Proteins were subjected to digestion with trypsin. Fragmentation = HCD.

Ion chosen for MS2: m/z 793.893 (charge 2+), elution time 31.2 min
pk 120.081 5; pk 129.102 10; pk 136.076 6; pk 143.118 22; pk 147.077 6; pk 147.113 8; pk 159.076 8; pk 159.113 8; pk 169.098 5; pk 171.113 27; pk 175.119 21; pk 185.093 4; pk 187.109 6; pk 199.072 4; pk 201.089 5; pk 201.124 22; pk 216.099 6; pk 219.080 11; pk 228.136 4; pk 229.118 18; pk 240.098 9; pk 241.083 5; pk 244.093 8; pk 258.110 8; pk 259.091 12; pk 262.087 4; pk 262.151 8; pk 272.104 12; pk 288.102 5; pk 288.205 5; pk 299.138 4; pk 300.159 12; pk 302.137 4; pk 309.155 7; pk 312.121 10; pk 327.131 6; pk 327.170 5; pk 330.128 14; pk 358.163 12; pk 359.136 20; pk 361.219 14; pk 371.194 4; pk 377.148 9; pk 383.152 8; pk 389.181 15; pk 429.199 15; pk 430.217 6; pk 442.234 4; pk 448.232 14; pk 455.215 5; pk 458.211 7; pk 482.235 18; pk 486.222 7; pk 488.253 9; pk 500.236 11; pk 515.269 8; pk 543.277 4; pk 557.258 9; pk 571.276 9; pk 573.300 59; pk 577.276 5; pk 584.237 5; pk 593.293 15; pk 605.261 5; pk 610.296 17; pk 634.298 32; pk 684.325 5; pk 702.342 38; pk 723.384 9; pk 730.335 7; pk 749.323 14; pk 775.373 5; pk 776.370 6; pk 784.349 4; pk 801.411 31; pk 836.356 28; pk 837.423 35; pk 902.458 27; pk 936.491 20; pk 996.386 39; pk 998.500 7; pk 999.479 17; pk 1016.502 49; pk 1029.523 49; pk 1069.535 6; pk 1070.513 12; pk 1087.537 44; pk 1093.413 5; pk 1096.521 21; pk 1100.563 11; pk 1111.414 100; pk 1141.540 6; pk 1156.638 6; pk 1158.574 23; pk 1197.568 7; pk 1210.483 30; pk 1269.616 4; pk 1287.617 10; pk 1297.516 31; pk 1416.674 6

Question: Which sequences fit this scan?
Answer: EAVEAAGGLQDRADGK
Match confidence: good, 90%

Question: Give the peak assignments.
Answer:
y1-H2O 129.102
y1 147.113
y2-NH3 187.109
b2 201.089
int. ADG 244.093
b3 300.159
y3-NH3 302.137
b4 429.199
b5 500.236
a6 543.277
b6 571.276
y8 902.458
y10-H2O 998.500
y10-NH3 999.479
y10 1016.502
y11-H2O 1069.535
y11-NH3 1070.513
y11 1087.537
y12-NH3 1141.540
y12 1158.574
b12 1197.568
y13-H2O 1269.616
y13 1287.617

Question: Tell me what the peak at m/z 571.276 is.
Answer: m/z 571.276 is b6: the first 6 residues (EAVEAA), charge 1+.

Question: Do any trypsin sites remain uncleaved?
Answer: No cut occurred after R12, so the count is 1.

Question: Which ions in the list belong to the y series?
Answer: y1, y8, y10, y11, y12 and y13.